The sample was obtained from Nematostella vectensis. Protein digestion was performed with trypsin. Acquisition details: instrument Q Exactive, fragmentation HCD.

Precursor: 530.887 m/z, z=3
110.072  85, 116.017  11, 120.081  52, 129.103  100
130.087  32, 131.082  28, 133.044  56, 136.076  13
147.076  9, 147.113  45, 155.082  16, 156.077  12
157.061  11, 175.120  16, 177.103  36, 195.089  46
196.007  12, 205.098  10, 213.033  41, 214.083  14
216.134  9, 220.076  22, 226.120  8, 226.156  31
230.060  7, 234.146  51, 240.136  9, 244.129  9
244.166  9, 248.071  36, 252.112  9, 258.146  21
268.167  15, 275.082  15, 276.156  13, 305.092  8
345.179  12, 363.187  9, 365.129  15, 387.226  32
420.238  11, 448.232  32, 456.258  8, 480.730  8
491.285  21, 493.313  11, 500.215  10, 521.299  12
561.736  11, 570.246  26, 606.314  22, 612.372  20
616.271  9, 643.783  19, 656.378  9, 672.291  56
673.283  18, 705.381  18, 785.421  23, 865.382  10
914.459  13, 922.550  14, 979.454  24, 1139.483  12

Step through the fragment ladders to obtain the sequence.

Taking the precursor at m/z 530.887 with its charge of 3+, we get a neutral mass of 1589.639 Da.

With water plus a proton (19.018) as the starting point, the y ladder from the C-terminus reads:
y1 147.113: +128.095 = K
y2 234.146: +87.033 = S
y3 363.187: +129.041 = E
y4 491.285: +128.098 = K
y5 606.314: +115.029 = D
y6 705.381: +99.067 = V
y8 979.454: +274.073 = a gap that could be C(+57.02) + N
y9 1139.483: +160.029 = C(+57.02)
Subtract the last y ion from the whole peptide (MH+): 451.16 = an open gap

We read the b series from the N-terminus, starting from a proton (1.007):
b2 248.071: +247.064 = a gap that could be C(+57.02) + S
b3 305.092: +57.021 = G

From b 305.092, y 1139.483 and the neutral mass: 147.08 = F

Reading, N- to C-terminus: [247.064]GFC[Carbamidomethyl][274.073]VDKESK (unresolved stretches are given as masses).

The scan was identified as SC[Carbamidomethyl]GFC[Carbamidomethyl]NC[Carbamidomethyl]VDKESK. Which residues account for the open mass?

247.064: SC[Carbamidomethyl], 247.063 by calculation
274.073: NC[Carbamidomethyl], 274.074 by calculation
Calculated mass 1589.627 Da; observed 1589.639 Da.

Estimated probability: 99%
Ion assignments: 120.08 immonium F, 129.10 y1-H2O, 130.09 y1-NH3, 133.04 immonium C(cam), 147.11 y1, 216.13 y2-H2O, 220.08 a2, 230.06 b2-H2O, 234.15 y2, 248.07 b2, 305.09 b3, 345.18 y3-H2O, 363.19 y3, 365.13 internal C[Carbamidomethyl]GF, 491.29 y4, 561.74 y9-NH3²⁺, 570.25 y9²⁺, 606.31 y5, 643.78 y10²⁺, 672.29 y11²⁺, 705.38 y6, 979.45 y8, 1139.48 y9